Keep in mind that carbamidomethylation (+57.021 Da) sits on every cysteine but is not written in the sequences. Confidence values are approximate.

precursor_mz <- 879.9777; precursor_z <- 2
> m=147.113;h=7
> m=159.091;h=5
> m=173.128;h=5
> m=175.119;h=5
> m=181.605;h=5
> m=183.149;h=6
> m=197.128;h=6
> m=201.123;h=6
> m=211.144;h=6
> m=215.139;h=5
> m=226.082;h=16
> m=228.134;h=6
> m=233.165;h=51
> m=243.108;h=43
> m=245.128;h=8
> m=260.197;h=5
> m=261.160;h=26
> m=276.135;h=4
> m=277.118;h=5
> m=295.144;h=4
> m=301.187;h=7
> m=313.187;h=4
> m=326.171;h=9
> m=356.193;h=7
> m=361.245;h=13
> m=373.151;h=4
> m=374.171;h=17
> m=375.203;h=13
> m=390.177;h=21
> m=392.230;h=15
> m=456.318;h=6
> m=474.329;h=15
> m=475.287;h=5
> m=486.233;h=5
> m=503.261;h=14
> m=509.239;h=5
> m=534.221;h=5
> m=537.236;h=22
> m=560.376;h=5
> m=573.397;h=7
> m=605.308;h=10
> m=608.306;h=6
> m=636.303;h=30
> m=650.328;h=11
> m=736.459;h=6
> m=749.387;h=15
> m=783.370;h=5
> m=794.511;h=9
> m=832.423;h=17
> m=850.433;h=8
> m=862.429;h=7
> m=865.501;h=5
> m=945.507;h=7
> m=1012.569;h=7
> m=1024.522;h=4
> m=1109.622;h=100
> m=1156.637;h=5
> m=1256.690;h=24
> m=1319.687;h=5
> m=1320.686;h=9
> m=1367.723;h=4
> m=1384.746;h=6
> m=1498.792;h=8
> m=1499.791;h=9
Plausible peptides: {"FINQFPFEYVITIK": "confident"}
Molecular formula: C88H127N17O21
Theoretical neutral mass: 1757.9392 Da
Bond coverage: 12 of 13
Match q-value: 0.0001
Protein: LD38689p (TTLL12, Q7JVG6)
Location: 327-340
Order not fixed by the main ion series: F1-I2
Fragment matches: 147.113 [y1]; 197.128 [internal-IT-H2O]; 215.139 [internal-IT]; 228.134 [internal-IN]; 233.165 [a2]; 243.108 [internal-NQ]; 245.128 [internal-FP]; 260.197 [y2]; 261.160 [b2]; 276.135 [internal-QF]; 277.118 [internal-FE]; 356.193 [internal-INQ]; 361.245 [y3]; 374.171 [internal-PFE]; 375.203 [b3]; 390.177 [internal-NQF]; 456.318 [y4-H2O]; 474.329 [y4]; 486.233 [b4-NH3]; 503.261 [b4]; 537.236 [internal-PFEY]; 573.397 [y5]; 636.303 [internal-PFEYV]; 650.328 [b5]; 736.459 [y6]; 749.387 [internal-PFEYVI]; 865.501 [y7]; 1012.569 [y8]; 1109.622 [y9]; 1256.690 [y10]; 1367.723 [y11-NH3]; 1384.746 [y11]; 1498.792 [y12]; 1499.791 [y12 M+1]

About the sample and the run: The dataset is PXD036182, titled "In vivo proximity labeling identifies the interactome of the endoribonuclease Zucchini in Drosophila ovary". The sample originates from Drosophila melanogaster. Proteolysis was carried out with trypsin. Instrument: Orbitrap Eclipse, HCD.